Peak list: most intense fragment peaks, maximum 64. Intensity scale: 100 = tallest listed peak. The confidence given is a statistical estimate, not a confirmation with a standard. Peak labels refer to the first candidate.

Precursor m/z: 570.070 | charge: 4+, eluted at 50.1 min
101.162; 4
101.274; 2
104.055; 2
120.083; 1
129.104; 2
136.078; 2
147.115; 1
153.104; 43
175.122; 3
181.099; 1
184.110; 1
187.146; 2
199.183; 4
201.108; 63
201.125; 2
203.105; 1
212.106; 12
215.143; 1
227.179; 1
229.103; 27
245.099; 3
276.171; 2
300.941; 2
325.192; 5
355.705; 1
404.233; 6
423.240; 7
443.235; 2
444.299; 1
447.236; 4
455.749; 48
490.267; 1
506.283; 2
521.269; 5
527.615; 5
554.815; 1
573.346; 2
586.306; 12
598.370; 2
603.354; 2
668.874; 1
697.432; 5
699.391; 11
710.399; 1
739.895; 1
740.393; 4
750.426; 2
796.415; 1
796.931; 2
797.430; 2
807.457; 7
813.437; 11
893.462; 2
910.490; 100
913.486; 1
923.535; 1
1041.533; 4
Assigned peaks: M immonium (104.055); y1 (175.122); y6^2 (355.705); y7^2 (404.233); y4 (444.299); y14^3 (527.615); y10^2 (554.815); y5 (573.346); b5 (598.370); y12^2 (668.874); b6 (697.432); y6 (710.399); y7 (807.457)
Interpretation: KNLIEVPM(+15.99)VESTIPHEVIGR (90%)
Share of listed intensity explained: 8%; Cleavages seen: 9 of 19; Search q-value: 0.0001; Source protein: Small ribosomal subunit protein uS5 (rpsE, A0AAW9JV27); Residues: 69-88; Species: Carnobacterium maltaromaticum; Measured neutral mass: 2276.251 Da

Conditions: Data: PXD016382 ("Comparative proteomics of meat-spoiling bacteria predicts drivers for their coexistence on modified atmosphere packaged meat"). Sample conditions: material: bacterial cells; medium: meat simulation medium; time: exponential growth phase. Enzyme used for proteolysis: trypsin. Acquired on Q Exactive HF-X with HCD.